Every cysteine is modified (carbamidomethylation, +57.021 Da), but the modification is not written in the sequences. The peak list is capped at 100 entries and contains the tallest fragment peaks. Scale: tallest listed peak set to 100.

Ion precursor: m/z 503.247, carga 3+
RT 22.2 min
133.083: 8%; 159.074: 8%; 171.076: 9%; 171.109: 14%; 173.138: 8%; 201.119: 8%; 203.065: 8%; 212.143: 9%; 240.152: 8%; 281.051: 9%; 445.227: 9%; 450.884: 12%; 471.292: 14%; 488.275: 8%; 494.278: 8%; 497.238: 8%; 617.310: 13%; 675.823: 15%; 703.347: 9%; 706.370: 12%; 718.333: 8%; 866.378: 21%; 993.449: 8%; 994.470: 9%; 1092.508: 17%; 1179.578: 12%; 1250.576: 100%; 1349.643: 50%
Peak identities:
y10 1250.576
y11 1349.643
b2 159.074
precursor-H2O³⁺ 497.238
Rank 1: TGVTM[+15.9949]DCPDVLRK - tentative, 60%
Measured neutral mass: 1506.719 Da

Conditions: Taxonomy: Opisthorchis viverrini. The sample: material: 120k extracellular vesicles from adult worm excretory/secretory products; medium: RPMI 1640 with 1% glucose; extract: intravesicular cargo proteins (sonication release); fraction: gel slice 4. Protease: trypsin. The instrument in this experiment was TripleTOF 6600.